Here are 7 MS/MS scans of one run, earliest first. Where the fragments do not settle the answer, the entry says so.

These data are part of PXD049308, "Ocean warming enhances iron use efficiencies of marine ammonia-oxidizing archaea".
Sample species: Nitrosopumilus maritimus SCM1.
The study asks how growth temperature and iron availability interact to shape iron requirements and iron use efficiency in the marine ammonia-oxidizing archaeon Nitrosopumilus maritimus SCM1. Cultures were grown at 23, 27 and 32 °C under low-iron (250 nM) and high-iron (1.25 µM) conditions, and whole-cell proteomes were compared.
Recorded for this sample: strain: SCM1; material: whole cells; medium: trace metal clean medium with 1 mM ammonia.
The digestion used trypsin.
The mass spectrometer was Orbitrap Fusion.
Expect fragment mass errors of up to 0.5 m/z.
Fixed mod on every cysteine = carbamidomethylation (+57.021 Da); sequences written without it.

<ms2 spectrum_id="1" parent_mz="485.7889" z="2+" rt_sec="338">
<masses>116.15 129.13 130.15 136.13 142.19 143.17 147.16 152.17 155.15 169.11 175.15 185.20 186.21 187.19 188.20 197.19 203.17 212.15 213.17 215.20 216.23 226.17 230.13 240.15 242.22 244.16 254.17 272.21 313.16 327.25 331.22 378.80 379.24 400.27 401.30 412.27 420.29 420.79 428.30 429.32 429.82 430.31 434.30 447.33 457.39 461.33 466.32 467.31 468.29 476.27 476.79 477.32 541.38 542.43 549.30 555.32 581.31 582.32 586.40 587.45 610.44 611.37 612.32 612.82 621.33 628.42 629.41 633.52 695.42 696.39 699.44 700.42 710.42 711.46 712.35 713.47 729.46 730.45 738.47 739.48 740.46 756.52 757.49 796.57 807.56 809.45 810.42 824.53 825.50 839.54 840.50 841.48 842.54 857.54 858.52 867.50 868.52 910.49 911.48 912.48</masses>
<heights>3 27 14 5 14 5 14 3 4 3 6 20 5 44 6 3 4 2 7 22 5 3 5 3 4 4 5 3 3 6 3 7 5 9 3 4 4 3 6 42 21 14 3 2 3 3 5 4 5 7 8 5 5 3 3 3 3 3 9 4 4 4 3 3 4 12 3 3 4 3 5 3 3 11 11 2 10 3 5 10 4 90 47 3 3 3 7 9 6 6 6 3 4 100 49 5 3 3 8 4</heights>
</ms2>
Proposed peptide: ITGIRPGEK
Est. probability: 99%
Formula: C42H75N13O13
Neutral mass: 969.563 Da
Marked peaks: y1 +K = 147.16, y4 +PGE = 430.31, y5 +R = 586.40, y6 +I = 699.44, y7 +G = 756.52, y8 +T = 857.54, y8^2 = 429.32, b2 +IT = 215.20, b3 +G = 272.21, b5 +IR = 541.38, b7 +PG = 695.42, b8 +E = 824.53, y1-18 = 129.13, y4-18 = 412.27, y7-18 = 738.47, y7-17 = 739.48, y8-18 = 839.54, y8-17 = 840.50, b2-18 = 197.19, b3-18 = 254.17, b8-17 = 807.56, a2 = 187.19, y5 iso1 = 587.45, y6 iso1 = 700.42, y7-17 iso1 = 740.46, y7 iso1 = 757.49, b8 iso1 = 825.50, y8-17 iso1 = 841.48, y8 iso1 = 858.52

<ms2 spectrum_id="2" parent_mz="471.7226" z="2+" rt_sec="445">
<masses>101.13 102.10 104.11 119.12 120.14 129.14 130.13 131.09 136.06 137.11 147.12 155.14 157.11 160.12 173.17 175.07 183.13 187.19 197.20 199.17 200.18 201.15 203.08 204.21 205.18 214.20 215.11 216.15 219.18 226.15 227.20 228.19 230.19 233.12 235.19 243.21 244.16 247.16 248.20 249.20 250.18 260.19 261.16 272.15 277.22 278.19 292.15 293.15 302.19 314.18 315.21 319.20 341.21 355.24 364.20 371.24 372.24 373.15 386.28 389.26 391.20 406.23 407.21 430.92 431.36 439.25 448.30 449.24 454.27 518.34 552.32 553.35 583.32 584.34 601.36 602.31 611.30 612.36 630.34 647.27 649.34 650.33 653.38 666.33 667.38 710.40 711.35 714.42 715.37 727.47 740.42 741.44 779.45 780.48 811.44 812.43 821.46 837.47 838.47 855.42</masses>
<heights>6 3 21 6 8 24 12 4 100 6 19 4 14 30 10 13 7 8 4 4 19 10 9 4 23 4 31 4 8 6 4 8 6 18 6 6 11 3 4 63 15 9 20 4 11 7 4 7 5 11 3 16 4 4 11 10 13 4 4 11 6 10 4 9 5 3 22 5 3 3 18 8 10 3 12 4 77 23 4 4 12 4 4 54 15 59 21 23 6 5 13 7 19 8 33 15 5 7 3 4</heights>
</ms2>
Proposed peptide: MTVYESGR
Est. probability: 99%
Formula: C39H63N11O14S
Neutral mass: 941.431 Da
Marked peaks: y1 +R = 175.07, y3 +SG = 319.20, y4 +E = 448.30, y5 +Y = 611.30, y6 +V = 710.40, y7 +T = 811.44, y7^2 = 406.23, b2 +MT = 233.12, y1-18 = 157.11, y2-18 = 214.20, y3-17 = 302.19, b2-18 = 215.11, b3-18 = 314.18, a2 = 205.18, immonium Y = 136.06, y4 iso1 = 449.24, y5 iso1 = 612.36, y7 iso1 = 812.43

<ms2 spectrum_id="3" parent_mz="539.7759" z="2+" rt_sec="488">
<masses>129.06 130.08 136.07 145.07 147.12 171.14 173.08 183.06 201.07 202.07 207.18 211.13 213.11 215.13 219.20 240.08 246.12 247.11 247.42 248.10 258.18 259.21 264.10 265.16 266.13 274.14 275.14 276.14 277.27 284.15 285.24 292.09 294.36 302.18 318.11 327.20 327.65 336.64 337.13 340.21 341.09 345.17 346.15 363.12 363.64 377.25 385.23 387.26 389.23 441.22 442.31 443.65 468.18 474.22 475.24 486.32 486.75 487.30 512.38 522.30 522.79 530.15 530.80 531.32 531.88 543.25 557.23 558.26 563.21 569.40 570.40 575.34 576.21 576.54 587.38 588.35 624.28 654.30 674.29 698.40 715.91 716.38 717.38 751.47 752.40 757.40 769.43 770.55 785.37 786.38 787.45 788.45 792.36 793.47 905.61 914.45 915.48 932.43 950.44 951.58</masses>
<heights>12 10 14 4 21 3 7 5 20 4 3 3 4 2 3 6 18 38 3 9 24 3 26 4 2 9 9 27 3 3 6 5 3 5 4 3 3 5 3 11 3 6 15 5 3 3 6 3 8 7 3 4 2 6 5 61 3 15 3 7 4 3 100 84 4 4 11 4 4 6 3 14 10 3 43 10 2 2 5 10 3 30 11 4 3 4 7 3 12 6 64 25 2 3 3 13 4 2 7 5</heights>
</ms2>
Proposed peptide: QYAETPIEK
Est. probability: 99%
Formula: C48H75N11O17
Neutral mass: 1077.537 Da
Marked peaks: y1 +K = 147.12, y2 +E = 276.14, y3 +I = 389.23, y4 +P = 486.32, y5 +T = 587.38, y6 +E = 716.38, y7 +A = 787.45, y8 +Y = 950.44, b2 +QY = 292.09, b3 +A = 363.12, b8 = 932.43, y1-18 = 129.06, y2-18 = 258.18, y5-18 = 569.40, y6-18 = 698.40, y7-18 = 769.43, b2-18 = 274.14, b3-18 = 345.17, b3-17 = 346.15, b4-18 = 474.22, b5-18 = 575.34, b7-18 = 785.37, b8-18 = 914.45, a2 = 264.10, p-18^2 = 530.80, immonium Y = 136.07, y5 iso1 = 588.35, y6 iso1 = 717.38, y7-18 iso1 = 770.55, y7 iso1 = 788.45, y8 iso1 = 951.58

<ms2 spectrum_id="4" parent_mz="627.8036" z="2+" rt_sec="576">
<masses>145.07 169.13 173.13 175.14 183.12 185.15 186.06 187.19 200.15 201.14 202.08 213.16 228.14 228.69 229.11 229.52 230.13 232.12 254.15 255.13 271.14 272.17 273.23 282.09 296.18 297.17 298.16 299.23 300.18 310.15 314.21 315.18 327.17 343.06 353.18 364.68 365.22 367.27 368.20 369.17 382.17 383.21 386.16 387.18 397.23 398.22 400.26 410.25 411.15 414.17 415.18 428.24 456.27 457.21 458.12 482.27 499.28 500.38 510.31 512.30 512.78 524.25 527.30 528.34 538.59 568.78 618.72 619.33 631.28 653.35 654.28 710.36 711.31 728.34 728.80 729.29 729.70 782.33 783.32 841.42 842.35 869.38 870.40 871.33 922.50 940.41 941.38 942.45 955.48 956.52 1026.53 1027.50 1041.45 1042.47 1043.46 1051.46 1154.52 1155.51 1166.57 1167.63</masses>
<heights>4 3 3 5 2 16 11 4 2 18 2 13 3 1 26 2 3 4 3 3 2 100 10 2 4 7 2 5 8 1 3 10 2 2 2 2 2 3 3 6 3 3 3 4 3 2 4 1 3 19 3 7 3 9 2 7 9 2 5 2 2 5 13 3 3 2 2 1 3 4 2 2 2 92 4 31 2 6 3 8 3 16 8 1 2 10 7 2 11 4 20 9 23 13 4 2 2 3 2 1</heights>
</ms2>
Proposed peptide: VEANIPEDDPR
Est. probability: 99%
Formula: C52H83N15O21
Neutral mass: 1253.593 Da
Marked peaks: y1 +R = 175.14, y3 +DP = 387.18, y5 +ED = 631.28, y6 +P = 728.34, y7 +I = 841.42, y8 +N = 955.48, y9 +A = 1026.53, y10 +E = 1155.51, b2 +VE = 229.11, b3 +A = 300.18, b4 +N = 414.17, b5 +I = 527.30, y2-18 = 254.15, y2-17 = 255.13, y3-18 = 369.17, b4-17 = 397.23, b5-17 = 510.31, a2 = 201.14, a4 = 386.16, a5 = 499.28, y2 or a3 = 272.17, b4 iso1 = 415.18, b5 iso1 = 528.34, y7 iso1 = 842.35, y8 iso1 = 956.52, y9 iso1 = 1027.50

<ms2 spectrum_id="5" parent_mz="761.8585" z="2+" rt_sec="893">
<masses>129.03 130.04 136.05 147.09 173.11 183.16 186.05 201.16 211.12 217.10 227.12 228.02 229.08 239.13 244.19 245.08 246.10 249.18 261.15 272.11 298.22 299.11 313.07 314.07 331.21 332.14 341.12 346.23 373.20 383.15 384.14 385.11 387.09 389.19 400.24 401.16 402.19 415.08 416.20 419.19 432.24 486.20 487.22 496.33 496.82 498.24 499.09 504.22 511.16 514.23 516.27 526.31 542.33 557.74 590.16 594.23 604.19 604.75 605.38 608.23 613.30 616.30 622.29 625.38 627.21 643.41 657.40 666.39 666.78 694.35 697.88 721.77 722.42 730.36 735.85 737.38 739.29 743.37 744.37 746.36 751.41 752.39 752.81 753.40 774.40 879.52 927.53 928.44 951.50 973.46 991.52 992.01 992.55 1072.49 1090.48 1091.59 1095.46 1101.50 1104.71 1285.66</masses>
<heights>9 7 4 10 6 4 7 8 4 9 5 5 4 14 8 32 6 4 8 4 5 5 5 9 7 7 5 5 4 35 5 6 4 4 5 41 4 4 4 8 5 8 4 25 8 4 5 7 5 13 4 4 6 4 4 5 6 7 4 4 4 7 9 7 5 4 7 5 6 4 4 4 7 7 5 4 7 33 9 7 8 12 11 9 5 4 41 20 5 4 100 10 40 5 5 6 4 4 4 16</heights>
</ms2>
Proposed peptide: DESSIPNM[+15.9949]ISQSAK
Est. probability: 99%
Formula: C61H103N17O26S
Neutral mass: 1521.702 Da
Marked peaks: y1 +K = 147.09, y9 = 991.52, y9^2 = 496.33, b2 +DE = 245.08, b3 +S = 332.14, b4 +S = 419.19, b7 +IPN = 743.37, b10 +M[+15.9949]IS = 1090.48, y1-18 = 129.03, y2-17 = 201.16, y4-17 = 416.20, y9-18 = 973.46, b2-18 = 227.12, b3-18 = 314.07, b4-18 = 401.16, b5-18 = 514.23, b10-18 = 1072.49, a2 = 217.10, a5 = 504.22, p-18^2 = 752.81, b7 iso1 = 744.37

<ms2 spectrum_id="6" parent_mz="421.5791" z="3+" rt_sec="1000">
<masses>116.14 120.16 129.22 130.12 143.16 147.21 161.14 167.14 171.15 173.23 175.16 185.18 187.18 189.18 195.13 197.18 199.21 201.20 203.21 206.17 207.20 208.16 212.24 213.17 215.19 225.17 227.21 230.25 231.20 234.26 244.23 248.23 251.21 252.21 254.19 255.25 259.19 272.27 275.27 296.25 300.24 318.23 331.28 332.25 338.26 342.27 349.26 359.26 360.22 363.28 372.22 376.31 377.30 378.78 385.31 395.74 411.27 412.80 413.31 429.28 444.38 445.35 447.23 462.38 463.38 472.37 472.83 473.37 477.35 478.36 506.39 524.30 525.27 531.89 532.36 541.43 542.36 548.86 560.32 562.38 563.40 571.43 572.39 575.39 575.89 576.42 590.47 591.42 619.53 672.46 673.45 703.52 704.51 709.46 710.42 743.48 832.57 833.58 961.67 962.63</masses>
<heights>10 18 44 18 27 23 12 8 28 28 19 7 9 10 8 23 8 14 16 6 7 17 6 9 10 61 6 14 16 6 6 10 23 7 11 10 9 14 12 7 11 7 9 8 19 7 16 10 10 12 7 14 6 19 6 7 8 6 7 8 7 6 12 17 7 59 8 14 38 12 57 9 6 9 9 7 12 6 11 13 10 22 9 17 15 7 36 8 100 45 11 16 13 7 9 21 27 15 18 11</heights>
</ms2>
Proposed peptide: no confident match
Neutral mass: 1261.715 Da

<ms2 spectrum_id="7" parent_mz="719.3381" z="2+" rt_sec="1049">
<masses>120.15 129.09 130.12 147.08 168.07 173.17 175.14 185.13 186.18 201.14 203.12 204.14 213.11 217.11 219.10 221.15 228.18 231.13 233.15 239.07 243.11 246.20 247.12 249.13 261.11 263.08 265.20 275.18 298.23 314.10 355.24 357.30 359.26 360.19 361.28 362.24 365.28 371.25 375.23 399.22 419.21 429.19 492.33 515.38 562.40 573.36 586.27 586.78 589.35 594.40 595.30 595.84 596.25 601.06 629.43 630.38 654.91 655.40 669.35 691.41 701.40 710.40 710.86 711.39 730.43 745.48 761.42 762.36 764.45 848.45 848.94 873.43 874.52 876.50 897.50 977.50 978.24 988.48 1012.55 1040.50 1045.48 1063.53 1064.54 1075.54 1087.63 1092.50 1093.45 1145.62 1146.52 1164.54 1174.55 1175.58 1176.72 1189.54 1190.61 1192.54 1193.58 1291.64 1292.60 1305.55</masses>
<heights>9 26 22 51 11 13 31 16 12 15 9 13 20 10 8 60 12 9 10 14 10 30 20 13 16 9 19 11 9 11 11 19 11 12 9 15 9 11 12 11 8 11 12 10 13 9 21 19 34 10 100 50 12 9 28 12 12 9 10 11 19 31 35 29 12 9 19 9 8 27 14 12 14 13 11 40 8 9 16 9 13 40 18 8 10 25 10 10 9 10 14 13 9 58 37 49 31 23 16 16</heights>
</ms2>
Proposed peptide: EYSERPWDEVK
Est. probability: 99%
Formula: C64H92N16O22
Neutral mass: 1436.662 Da
Marked peaks: y1 +K = 147.08, y2 +V = 246.20, y3 +E = 375.23, y9 = 1145.62, y9^2 = 573.36, y10^2 +Y = 654.91, b8 = 1063.53, b9 +E = 1192.54, b10 +V = 1291.64, y2-18 = 228.18, y3-18 = 357.30, b2-18 = 275.18, b3-18 = 362.24, b8-18 = 1045.48, b9-18 = 1174.55, a2 = 265.20, p-18^2 = 710.40, b8 iso1 = 1064.54, b9-18 iso1 = 1175.58, b9 iso1 = 1193.58, b10 iso1 = 1292.60